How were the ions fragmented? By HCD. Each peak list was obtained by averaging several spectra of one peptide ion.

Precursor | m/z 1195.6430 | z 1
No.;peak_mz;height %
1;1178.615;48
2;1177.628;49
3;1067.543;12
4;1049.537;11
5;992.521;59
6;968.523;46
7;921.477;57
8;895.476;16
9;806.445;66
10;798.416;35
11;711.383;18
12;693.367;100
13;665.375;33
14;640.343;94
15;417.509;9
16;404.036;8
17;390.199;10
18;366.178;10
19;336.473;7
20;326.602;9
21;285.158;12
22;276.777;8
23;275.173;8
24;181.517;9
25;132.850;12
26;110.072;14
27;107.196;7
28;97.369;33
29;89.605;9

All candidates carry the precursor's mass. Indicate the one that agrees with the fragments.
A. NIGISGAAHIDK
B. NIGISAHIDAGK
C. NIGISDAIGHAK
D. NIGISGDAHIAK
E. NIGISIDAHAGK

Candidate B. Matched b and y ions stand at 5 for A, 12 for B, 5 for C, 5 for D and 8 for E.

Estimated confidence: 0.99
What each peak is:
110.072	immonium H
275.173	y3
285.158	b3
366.178	int. HID
390.199	y4
640.343	y6
665.375	a7
693.367	b7
711.383	y7
798.416	y8
806.445	b8
921.477	b9
968.523	y10
992.521	b10
1049.537	b11
1177.628	precursor-H2O
1178.615	precursor-NH3